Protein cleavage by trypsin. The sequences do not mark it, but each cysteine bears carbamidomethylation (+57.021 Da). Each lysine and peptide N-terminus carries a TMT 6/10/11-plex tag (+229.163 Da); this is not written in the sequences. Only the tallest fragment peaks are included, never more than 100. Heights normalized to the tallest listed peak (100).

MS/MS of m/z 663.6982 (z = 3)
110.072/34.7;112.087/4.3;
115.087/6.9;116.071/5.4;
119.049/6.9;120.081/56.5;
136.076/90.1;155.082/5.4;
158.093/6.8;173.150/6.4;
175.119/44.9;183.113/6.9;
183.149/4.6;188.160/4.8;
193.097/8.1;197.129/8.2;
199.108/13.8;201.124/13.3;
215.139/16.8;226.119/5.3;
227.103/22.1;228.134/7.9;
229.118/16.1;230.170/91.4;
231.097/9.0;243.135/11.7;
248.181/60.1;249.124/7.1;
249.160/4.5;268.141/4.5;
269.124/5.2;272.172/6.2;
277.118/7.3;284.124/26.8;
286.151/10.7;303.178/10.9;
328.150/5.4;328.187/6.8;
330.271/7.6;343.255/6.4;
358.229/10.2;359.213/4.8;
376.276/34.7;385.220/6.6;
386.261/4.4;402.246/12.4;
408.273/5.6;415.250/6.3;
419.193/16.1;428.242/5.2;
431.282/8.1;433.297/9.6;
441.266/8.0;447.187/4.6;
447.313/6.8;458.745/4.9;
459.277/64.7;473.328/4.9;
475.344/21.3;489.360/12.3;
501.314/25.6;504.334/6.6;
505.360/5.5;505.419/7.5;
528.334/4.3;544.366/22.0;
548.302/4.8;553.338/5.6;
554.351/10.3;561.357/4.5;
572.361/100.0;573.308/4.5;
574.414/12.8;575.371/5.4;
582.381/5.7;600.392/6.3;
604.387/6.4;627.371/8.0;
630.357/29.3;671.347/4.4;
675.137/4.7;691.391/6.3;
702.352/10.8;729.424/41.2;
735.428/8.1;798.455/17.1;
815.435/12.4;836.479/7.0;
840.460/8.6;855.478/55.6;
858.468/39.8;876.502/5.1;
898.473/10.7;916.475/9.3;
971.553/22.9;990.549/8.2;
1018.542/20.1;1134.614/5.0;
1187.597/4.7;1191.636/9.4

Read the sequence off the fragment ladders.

From precursor m/z 663.6982 and charge 3+, the neutral mass comes to 1988.073 Da.

Start at 19.018 (water plus a proton) and follow the y series from the C-terminus:
y1 175.119: +156.101 = R
y2 303.178: +128.059 = Q
y3 402.246: +99.068 = V
y4 501.314: +99.068 = V
y5 630.357: +129.043 = E
y6 729.424: +99.067 = V
y7 858.468: +129.044 = E
y8 971.553: +113.085 = L/I
y9 1134.614: +163.061 = Y
y10 1191.636: +57.022 = G
Final y -> MH+: 797.44 = a gap, not read here

The b series is read from the N-terminus and starts from a proton (1.007):
b ion 358.229: +357.222 = a gap that fits Q, or A + G, after taking off the terminal +229.16 (order open)
b ion 459.277: +101.048 = T
b ion 572.361: +113.084 = L/I
b ion 798.455: +226.094 = a gap that fits E + P (order open)
b ion 855.478: +57.023 = G
b ion 1018.542: +163.064 = Y

From these steps alone: <gap 357.222>TL<gap 226.094>GYLEVEVVQR. Read L as L or I.

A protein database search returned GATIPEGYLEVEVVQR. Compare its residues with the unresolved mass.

[TMT6plex]-GA accounts for the 357.222 gap (calc. 357.222).
PE accounts for the 226.094 gap (calc. 226.095).
The whole peptide comes to 1988.078 Da, against 1988.073 measured.

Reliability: near certain
Annotation:
immonium R-NH3: 112.09
immonium Y: 136.08
y1-NH3: 158.09
y1: 175.12
TI-H2O internal: 197.13
PE-CO internal: 199.11
EV-CO internal: 201.12
TI internal: 215.14
PE internal: 227.10
VQ internal: 228.13
EV internal: 229.12
tag ion: 230.17
LE internal: 243.14
PEG internal: 284.12
y2-NH3: 286.15
y2: 303.18
VEV internal: 328.19
b2: 358.23
y3-NH3: 385.22
y3: 402.25
a3: 431.28
b3-H2O: 441.27
PEGY internal: 447.19
b3: 459.28
y4: 501.31
a4: 544.37
b4-H2O: 554.35
b4: 572.36
y5: 630.36
y6: 729.42
b6: 798.46
y7-H2O: 840.46
b7: 855.48
y7: 858.47
y8: 971.55
a8: 990.55
b8: 1018.54
y9: 1134.61
y10: 1191.64